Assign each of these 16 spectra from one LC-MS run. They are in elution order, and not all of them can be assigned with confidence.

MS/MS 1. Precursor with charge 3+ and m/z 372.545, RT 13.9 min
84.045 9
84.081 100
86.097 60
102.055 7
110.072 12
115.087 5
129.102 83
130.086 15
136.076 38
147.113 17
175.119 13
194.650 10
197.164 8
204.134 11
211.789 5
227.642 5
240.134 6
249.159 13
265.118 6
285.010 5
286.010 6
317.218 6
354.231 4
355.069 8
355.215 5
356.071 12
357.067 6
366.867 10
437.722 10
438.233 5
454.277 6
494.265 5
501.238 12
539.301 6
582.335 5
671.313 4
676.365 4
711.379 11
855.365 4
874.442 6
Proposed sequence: KLYEQHLGK
Chance of being right: 99%
Ion assignments:
immonium E-H2O: 84.05
immonium K-NH3: 84.08
immonium L/I: 86.10
immonium E: 102.06
immonium H: 110.07
y1-H2O: 129.10
y1-NH3: 130.09
immonium Y: 136.08
y1: 147.11
y2: 204.13
y4^2+: 227.64
y3: 317.22
precursor-NH3^3+: 366.87
y7^2+: 437.72
y4: 454.28
y8^2+: 494.27
y5: 582.34
y6: 711.38
y7: 874.44

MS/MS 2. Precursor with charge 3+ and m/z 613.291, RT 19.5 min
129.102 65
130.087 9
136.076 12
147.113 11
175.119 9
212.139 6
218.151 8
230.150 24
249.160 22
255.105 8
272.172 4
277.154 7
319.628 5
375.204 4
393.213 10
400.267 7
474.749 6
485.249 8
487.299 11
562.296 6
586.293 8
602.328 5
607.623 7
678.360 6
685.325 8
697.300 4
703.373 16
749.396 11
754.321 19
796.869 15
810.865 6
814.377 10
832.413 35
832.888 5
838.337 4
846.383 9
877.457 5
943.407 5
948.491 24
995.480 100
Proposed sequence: RQAEEAEEQSNVNLAK + a sodium ion in place of a proton (+21.982 Da) (site open)
Chance of being right: 40%
Other possibilities: something else 60%
Ion assignments:
y1-H2O: 129.10
y1-NH3: 130.09
y1: 147.11
y2: 218.15
b4: 485.25
precursor-NH3^3+: 607.62
b6: 685.33
b12^2+: 697.30
b13^2+: 754.32
b14^2+: 810.87
b7: 814.38
b15^2+: 846.38

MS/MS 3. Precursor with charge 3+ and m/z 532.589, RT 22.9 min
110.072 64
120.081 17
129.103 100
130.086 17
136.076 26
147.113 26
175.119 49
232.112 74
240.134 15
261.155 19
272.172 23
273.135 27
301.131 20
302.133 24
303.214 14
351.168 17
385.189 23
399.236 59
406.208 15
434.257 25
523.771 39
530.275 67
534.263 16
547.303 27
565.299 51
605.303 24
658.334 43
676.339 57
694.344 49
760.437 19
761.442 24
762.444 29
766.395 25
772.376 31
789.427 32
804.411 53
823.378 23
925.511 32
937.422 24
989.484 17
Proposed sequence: RLEMQNEEMMKR as its M+1 isotope
Chance of being right: 99%
Ion assignments:
y1: 175.12
y2: 303.21
b3: 399.24
y3: 434.26
b4: 530.28
y4: 565.30
b5: 658.33
y5: 694.34
b6: 772.38
y6: 823.38
y7: 937.42

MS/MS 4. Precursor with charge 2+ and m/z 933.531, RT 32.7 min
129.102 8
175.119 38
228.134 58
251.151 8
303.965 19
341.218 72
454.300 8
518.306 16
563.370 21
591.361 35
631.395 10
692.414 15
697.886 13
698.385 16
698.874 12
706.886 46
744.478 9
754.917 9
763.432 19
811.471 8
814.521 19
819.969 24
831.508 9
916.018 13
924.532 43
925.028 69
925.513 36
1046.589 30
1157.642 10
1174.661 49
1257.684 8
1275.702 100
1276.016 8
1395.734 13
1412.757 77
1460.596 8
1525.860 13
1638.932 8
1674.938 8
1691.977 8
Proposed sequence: VQLLHTQNTSLINT(fo)KK
Chance of being right: 30%
Other possibilities: something else 70%
Ion assignments:
y1-H2O: 129.10
b2: 228.13
int(LH): 251.15
b3: 341.22
b4: 454.30
y4: 518.31
a5: 563.37
b5: 591.36
b6: 692.41
y12-H2O^2+: 697.89
y12-H2O^2+ 13C: 698.39
y12^2+: 706.89
y6: 744.48
y13-NH3^2+: 754.92
y13^2+: 763.43
y14-NH3^2+: 811.47
y14^2+: 819.97
y7: 831.51
precursor-H2O^2+: 924.53
precursor-NH3^2+: 925.03
y9: 1046.59
y10-NH3: 1157.64
y10: 1174.66
y11-H2O: 1257.68
y11: 1275.70
y12-NH3: 1395.73
y12: 1412.76
y13: 1525.86
y14: 1638.93

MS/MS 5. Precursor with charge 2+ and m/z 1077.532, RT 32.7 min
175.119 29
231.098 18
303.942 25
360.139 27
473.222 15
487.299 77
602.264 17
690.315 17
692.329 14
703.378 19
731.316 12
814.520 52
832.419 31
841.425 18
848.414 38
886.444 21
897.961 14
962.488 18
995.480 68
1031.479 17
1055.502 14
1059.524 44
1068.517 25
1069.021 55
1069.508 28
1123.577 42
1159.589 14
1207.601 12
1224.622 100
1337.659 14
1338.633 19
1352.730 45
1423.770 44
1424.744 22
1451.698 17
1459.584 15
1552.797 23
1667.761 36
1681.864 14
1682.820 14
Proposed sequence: ETELELREQLDM(ox)AGARVR plus a sodium ion in place of a proton (+21.982 Da), site not determined
Chance of being right: 40%
Other possibilities: something else 60%
Ion assignments:
y1: 175.12
b2: 231.10
b3: 360.14
b4: 473.22
b5: 602.26
y14-H2O^2+: 832.42
y14^2+: 841.43
y15^2+: 897.96
y16^2+: 962.49
precursor-H2O^2+: 1068.52
precursor-NH3^2+: 1069.02
y13: 1552.80

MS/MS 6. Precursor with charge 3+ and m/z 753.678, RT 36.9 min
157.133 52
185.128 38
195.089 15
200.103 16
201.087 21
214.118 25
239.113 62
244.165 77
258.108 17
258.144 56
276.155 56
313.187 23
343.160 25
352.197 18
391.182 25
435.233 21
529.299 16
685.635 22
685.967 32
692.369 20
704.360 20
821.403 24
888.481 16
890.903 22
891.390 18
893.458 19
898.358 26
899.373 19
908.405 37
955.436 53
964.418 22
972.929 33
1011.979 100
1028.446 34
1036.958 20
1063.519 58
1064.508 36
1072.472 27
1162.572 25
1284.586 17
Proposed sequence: LAQESTM(ox)DVENDKQQLDEK with a sodium ion in place of a proton (+21.982 Da) (unlocalised)
Chance of being right: 40%
Other possibilities: something else 60%
Ion assignments:
a2: 157.13
b2: 185.13
y2-H2O: 258.14
y2: 276.16
b3: 313.19
y3: 391.18
y7: 888.48

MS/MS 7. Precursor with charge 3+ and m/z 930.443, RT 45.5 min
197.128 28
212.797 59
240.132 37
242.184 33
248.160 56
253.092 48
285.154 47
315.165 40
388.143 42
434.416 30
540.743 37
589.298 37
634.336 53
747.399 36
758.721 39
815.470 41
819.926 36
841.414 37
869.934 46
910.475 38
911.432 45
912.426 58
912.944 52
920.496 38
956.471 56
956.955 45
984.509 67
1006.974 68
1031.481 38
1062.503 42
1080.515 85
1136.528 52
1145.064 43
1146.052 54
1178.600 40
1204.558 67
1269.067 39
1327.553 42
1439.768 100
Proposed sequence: SENGLEFTSSGSANTETTKVN(deam)GSLETK
Chance of being right: 80%
Other possibilities: SENGLEFTSSGSAN(deam)TETTKVNGSLETK 5%
The doubt is over which residue is modified.
Ion assignments (first sequence):
y2: 248.16
int(NGL): 285.15
b4: 388.14
y6: 634.34
y18^2+: 912.94
y19^2+: 956.47
y20^2+: 1006.97
y21^2+: 1080.52
y22-NH3^2+: 1136.53

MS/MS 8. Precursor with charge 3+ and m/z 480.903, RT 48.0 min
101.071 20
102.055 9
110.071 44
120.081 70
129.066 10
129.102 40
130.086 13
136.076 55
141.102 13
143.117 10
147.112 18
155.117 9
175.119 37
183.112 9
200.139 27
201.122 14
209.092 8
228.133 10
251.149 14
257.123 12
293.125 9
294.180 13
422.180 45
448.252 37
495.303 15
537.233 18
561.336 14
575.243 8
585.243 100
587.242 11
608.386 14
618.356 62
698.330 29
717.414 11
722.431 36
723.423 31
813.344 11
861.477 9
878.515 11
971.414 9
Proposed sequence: GAQVLDSAIYSC(cam)R as its M+1 isotope
Chance of being right: 99%
Ion assignments:
a2: 101.07
b2: 129.07
immonium Y: 136.08
y1: 175.12
b3: 257.12
y4^2+: 293.13
y3: 422.18
y4: 585.24
y5: 698.33
y8: 971.41

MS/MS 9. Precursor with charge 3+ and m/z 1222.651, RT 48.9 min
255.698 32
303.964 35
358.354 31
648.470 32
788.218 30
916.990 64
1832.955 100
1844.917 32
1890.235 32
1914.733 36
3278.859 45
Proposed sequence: FGC(cam)GPPVEIGPILAVDPLGPPTSPERLTYTERTK as its M+1 isotope
Chance of being right: 60%
Other possibilities: something else 40%
Ion assignments:
y16^2+: 916.99
b18: 1832.96

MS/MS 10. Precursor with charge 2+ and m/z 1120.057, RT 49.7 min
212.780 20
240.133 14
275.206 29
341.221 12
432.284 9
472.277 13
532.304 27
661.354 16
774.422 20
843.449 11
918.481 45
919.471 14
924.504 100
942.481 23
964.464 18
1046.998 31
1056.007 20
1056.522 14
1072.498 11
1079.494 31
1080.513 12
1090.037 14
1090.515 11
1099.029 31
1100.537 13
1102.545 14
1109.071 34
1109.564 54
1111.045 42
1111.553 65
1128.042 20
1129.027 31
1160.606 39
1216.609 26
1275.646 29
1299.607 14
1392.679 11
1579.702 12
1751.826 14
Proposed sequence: TKLEQQVDDLEGSLEQEKK and a sodium ion in place of a proton (+21.982 Da), position not fixed by the fragments
Chance of being right: 85%
Other possibilities: something else 15%
Ion assignments:
y2: 275.21
b4: 472.28
y4: 532.30
y5: 661.35
y6: 774.42
y7-H2O: 843.45
y8: 918.48
b8: 964.46
b18^2+: 1047.00
b9: 1079.49
precursor-H2O^2+: 1111.05
precursor-NH3^2+: 1111.55
y10: 1160.61
y11: 1275.65

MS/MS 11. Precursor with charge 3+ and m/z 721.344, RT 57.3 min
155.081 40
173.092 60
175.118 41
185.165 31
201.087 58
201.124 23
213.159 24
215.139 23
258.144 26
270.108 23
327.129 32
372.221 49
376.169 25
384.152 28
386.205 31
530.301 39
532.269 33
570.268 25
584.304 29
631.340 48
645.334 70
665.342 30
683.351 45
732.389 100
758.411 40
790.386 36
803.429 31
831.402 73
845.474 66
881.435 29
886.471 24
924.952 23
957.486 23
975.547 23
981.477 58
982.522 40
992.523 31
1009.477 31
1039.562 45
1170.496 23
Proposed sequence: AENSVGEVSSSTFLTVQEQK plus a sodium ion in place of a proton (+21.982 Da), site not determined
Chance of being right: 40%
Other possibilities: something else 60%
Ion assignments:
a2: 173.09
b2: 201.09
int(TV): 201.12
int(LT): 215.14
y2-NH3: 258.14
b4-H2O: 384.15
y3-H2O: 386.21
y4: 532.27
y5: 631.34
y6: 732.39
y15^2+: 831.40
y7: 845.47
y18^2+: 981.48
b12: 1170.50

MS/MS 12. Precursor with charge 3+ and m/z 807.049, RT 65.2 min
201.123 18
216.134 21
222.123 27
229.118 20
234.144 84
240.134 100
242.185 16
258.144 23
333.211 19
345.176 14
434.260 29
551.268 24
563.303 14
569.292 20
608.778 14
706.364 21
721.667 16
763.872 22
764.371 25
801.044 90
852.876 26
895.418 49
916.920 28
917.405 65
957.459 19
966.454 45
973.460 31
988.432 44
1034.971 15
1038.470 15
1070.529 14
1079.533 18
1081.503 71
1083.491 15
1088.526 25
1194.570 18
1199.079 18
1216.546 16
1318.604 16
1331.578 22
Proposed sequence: EKSELKMEIDDLASNMETVSK + a sodium ion in place of a proton (+21.982 Da) (site open)
Chance of being right: 90%
Ion assignments:
int(TV): 201.12
y2-H2O: 216.13
int(ID): 229.12
y2: 234.14
b2-H2O: 240.13
int(LK): 242.19
b2: 258.14
y3: 333.21
b3: 345.18
y4: 434.26
y10^2+: 551.27
b5-H2O: 569.29
y11^2+: 608.78
precursor-H2O^3+: 801.04
y15^2+: 852.88
y16^2+: 916.92
y8: 917.41
b8-H2O: 957.46
y17^2+: 973.46
y9: 988.43
b18-H2O^2+: 1034.97
y19^2+: 1081.50
y10-H2O: 1083.49
y11: 1216.55
b11: 1318.60
y12: 1331.58

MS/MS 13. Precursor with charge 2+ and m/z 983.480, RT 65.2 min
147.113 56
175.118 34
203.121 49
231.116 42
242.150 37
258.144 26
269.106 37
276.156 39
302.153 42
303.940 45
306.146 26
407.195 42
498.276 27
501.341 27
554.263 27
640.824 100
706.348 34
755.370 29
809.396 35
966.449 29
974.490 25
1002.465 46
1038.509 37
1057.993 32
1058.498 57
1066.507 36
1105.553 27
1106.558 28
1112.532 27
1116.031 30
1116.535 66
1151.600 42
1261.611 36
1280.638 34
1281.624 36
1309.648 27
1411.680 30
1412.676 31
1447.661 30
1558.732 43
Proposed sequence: MHIDRNTGIIEMFMEK as its M+1 isotope
Chance of being right: 99%
Ion assignments:
y1: 147.11
y2-H2O: 258.14
b2: 269.11
y2: 276.16
y3: 407.20
y4: 554.26
b11^2+: 640.82
b12^2+: 706.35
b9: 1038.51
b10: 1151.60
b11: 1280.64
b12: 1411.68
b12 13C: 1412.68

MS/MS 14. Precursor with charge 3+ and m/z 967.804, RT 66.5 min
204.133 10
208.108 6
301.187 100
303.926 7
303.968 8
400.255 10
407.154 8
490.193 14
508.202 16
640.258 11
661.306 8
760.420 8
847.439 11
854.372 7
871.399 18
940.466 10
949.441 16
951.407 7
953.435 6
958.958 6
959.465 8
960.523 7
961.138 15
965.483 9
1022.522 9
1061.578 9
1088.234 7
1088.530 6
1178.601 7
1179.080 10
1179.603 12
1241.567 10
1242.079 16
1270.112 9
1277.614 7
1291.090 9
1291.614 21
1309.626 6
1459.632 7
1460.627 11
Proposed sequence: QPDTTGGAEITGYYVNYREVVGEVPGK as its M+2 isotope
Chance of being right: 35%
Other possibilities: Q(deam)PDTTGGAEITGYYVNYREVVGEVPGK as its M+1 isotope 15%; QPDTTGGAEITGYYVN(deam)YREVVGEVPGK as its M+1 isotope 10%; something else 40%
The 1 Da shift has two readings: isotope or deamidation.
Ion assignments (first sequence):
y2: 204.13
b2-H2O: 208.11
y3: 301.19
y4: 400.26
b7-NH3: 640.26
precursor-H2O^3+: 961.14
y17^2+: 965.48
y22^2+: 1179.08
b23-H2O^2+: 1241.57
b23-NH3^2+: 1242.08
b24-H2O^2+: 1291.09
b24-NH3^2+: 1291.61

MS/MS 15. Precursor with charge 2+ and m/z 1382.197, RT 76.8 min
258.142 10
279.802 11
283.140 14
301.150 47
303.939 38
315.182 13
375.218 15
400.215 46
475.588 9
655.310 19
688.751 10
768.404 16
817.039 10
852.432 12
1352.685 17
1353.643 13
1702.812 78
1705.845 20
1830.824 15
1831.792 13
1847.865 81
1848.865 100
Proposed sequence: NSVVISWKPPADDGGSWITNYVVEK as its M+2 isotope
Chance of being right: 90%
Ion assignments:
y2-H2O: 258.14
b3-H2O: 283.14
b3: 301.15
y3: 375.22
b4: 400.22
b7-H2O: 768.40
y7: 852.43
y12: 1352.69
y17-NH3: 1830.82
y17: 1847.87
y17 13C: 1848.87

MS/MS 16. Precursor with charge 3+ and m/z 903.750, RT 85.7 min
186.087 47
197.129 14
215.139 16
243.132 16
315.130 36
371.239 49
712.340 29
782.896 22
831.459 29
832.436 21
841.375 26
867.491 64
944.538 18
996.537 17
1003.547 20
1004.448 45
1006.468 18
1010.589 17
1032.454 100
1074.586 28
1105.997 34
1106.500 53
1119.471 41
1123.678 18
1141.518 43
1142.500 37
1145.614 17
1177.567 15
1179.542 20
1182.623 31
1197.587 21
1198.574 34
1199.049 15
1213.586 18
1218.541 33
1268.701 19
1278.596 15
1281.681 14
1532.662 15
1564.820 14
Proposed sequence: GQELAFPLSPDWQVDYESYTWR, carrying a sodium ion in place of a proton (+21.982 Da) at an undetermined site
Chance of being right: 90%
Ion assignments:
b2: 186.09
int(EL-CO): 215.14
int(EL): 243.13
b3: 315.13
y5: 712.34
y6: 841.38
y7: 1004.45
y16^2+: 1032.45
y17^2+: 1106.00
y17^2+ 13C: 1106.50
y8: 1119.47
y18^2+: 1141.52
b11: 1177.57
y9: 1218.54
y11: 1532.66

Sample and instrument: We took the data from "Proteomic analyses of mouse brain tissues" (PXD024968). Organism(s): Mus musculus. The sample was digested using trypsin. Acquired on Q Exactive HF with HCD.